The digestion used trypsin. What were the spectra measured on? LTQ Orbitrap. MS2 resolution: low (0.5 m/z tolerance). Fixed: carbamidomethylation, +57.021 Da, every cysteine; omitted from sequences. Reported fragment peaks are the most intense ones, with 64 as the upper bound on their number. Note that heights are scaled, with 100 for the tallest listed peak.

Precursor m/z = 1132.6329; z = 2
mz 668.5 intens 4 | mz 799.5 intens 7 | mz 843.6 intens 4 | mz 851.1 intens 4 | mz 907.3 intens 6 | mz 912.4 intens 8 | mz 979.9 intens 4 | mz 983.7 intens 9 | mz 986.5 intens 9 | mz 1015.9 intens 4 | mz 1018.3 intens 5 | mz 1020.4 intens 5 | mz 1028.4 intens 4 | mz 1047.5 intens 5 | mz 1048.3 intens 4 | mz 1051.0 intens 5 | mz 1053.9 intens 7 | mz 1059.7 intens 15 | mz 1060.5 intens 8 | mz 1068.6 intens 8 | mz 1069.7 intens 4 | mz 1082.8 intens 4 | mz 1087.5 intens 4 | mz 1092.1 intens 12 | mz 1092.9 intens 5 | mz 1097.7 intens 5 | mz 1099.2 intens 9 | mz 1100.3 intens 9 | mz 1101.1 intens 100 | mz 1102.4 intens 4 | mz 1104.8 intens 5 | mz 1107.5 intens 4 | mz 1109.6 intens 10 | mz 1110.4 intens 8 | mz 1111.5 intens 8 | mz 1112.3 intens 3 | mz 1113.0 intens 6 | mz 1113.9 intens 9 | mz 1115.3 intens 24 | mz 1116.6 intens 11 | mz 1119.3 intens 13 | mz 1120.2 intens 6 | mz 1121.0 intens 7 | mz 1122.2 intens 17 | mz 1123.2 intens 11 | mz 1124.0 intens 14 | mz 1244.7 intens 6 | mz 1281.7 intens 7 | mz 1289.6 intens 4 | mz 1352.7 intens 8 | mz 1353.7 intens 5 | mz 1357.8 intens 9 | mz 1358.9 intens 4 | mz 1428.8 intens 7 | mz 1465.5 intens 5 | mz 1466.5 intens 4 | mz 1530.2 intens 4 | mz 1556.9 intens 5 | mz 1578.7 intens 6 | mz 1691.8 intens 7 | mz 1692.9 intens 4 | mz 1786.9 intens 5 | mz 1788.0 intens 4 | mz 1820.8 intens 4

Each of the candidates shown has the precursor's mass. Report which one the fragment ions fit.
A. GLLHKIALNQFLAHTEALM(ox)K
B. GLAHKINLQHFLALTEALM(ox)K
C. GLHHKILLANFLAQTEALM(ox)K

It's C: GLHHKILLANFLAQTEALM(ox)K. Matched ions (b and y): 5 for A, 7 for B and 19 for C.

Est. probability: 99%
Fragment assignments:
- 799.5: b7
- 907.3: y8
- 912.4: b8
- 983.7: b9
- 1020.4: y9
- 1047.5: y18²⁺
- 1059.7: b19²⁺
- 1097.7: b10
- 1124.0: prec-H2O²⁺
- 1244.7: b11
- 1281.7: y11
- 1352.7: y12
- 1353.7: y12 isotope
- 1357.8: b12
- 1358.9: b12 isotope
- 1428.8: b13
- 1556.9: b14
- 1578.7: y14
- 1691.8: y15
- 1692.9: y15 isotope
- 1786.9: b16
- 1788.0: b16 isotope